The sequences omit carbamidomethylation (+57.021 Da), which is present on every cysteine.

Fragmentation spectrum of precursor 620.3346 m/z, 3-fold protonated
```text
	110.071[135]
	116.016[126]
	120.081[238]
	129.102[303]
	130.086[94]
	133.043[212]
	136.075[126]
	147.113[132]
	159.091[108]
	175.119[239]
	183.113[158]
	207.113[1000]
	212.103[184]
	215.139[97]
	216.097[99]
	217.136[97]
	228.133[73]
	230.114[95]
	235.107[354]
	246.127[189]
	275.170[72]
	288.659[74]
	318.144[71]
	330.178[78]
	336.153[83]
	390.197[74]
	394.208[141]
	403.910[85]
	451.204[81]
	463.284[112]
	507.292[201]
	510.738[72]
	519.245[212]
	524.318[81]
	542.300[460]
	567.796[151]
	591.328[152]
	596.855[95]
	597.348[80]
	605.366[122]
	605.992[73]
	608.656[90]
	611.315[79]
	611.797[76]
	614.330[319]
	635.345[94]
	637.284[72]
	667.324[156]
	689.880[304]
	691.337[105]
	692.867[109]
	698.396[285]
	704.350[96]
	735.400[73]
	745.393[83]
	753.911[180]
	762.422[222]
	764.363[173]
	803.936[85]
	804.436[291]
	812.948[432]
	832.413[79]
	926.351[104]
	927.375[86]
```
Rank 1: SFTQGEGARPLSTRVPR, probability 0.90
Theoretical neutral mass: 1857.9809 Da; Precursor error: +0.6 ppm; Share of listed intensity explained: 52%; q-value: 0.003; Measured neutral mass: 1857.982 Da; Stretches of unproven order: G5-E6, G7-R9, P10-P16
Identified fragments: a2 (207.113) | y15+++ (542.300) | y15++ (812.948) | b2 (235.107) | p-H2O+++ (614.330) | y13-NH3++ (689.880) | y15-NH3++ (804.436) | y13++ (698.396) | y1 (175.119) | imm. F (120.081) | y14++ (762.422) | internal TQ-H2O (212.103) | y14-NH3++ (753.911) | y16+++ (591.328) | y11++ (605.366) | y8++ (463.284) | y11-NH3++ (596.855) | internal TQ (230.114) | y15-H2O++ (803.936) | b3 (336.153) | b3-H2O (318.144)

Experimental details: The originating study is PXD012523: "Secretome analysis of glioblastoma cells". Species: Homo sapiens. Sample conditions: strain: LN308 glioblastoma cell line; material: conditioned medium (secretome); medium: serum-free DMEM; extract: ethanol-precipitated proteins, tryptic digest. Digestion: trypsin. For these measurements the instrument was Q Exactive and fragmentation was done by HCD.